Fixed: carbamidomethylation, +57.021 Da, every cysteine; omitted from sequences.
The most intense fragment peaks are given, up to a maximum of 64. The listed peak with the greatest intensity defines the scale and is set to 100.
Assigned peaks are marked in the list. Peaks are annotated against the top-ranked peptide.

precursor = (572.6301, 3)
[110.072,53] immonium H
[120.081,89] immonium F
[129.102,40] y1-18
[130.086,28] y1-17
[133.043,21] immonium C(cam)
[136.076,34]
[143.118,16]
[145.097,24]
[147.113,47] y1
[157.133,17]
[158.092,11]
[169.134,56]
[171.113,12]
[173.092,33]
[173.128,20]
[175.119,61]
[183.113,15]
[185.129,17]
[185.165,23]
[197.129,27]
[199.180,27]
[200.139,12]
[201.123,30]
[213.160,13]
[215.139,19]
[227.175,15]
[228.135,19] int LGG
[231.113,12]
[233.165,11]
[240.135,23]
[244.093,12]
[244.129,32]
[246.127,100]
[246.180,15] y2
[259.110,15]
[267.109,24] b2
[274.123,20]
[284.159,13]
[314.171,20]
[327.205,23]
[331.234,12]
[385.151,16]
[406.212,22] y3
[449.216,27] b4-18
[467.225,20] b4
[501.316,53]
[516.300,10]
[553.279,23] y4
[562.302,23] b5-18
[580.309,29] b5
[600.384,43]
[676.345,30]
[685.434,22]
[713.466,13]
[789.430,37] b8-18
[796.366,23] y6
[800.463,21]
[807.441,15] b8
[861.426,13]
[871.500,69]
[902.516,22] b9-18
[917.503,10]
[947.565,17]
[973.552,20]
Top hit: HEVTILGGLNEFCVK
Chance of being right: 99%
Mods: only the fixed ones | Theoretical neutral mass: 1714.8712 Da | Mass error: -1.6 ppm | Explained intensity: 34% | Bond coverage: 9 of 14 | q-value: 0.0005 | Residues whose order the peaks leave open: H1-E2, V3-T4, L6-G8, N10-E11

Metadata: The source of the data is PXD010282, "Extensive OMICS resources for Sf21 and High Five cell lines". The study's record names Spodoptera frugiperda and Trichoplusia ni. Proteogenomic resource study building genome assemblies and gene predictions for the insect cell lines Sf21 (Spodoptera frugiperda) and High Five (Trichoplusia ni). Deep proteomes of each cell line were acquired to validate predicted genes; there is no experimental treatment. The sample: strain: Sf21; material: cells; extract: tryptic peptides, high pH reversed-phase prefractionated; method: MaxQuant Andromeda peak list, HCD FTMS. Protein digestion was performed with trypsin. These are deconvoluted peaks, so an ion of higher charge, the precursor included, can appear at its 1+ m/z.